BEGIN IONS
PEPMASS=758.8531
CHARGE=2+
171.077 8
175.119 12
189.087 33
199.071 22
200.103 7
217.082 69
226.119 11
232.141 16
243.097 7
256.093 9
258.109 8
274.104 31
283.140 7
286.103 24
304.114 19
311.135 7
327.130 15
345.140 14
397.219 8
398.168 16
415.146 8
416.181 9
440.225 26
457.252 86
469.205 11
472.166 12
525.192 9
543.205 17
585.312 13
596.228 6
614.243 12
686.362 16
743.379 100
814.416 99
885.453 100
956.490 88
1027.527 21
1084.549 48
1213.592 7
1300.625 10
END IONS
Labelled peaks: 175.119 (y(1) +R), 232.141 (y(2) +G), 457.252 (y(4) +PQ), 585.312 (y(5) +Q), 686.362 (y(6) +T), 743.379 (y(7) +G), 814.416 (y(8) +A), 885.453 (y(9) +A), 956.490 (y(10) +A), 1027.527 (y(11) +A), 1084.549 (y(12) +G), 1213.592 (y(13) +E), 1300.625 (y(14) +S), 217.082 (b(2) +SE), 304.114 (b(3) +S), 440.225 (y(4)-NH3), 199.071 (b(2)-H2O), 286.103 (b(3)-H2O), 415.146 (b(4)-H2O), 472.166 (b(5)-H2O), 543.205 (b(6)-H2O), 614.243 (b(7)-H2O), 189.087 (a(2)), 200.103 (int(GAA)), 226.119 (int(QP)), 256.093 (int(SEG-H2O)), 258.109 (int(EGA)), 274.104 (int(SEG)), 283.140 (int(PQG)), 345.140 (int(SEGA))
First choice: SESEGAAAAGTQPQGR [very high, 99%]
Monoisotopic mass: 1515.6914 Da | Explained intensity: 91% | Backbone bonds with an ion: 13 of 15 | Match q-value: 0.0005 | Protein match: Transcription-associated protein 1 isoform X1 (LOC118273040, A0A9R0DUG2) | Protein positions: 439-454 | Taxon: Spodoptera frugiperda | Order not shown by the fragments: S1-E2, P13-Q14

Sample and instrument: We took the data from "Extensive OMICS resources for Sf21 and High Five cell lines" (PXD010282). The study's record names Spodoptera frugiperda and Trichoplusia ni. Sample conditions: strain: Sf21; material: cells; extract: tryptic peptides, high pH reversed-phase prefractionated; method: MaxQuant Andromeda peak list, HCD FTMS. The digestion used trypsin. The peak lists were processed by MaxQuant, which moves fragments of known charge to their 1+ m/z.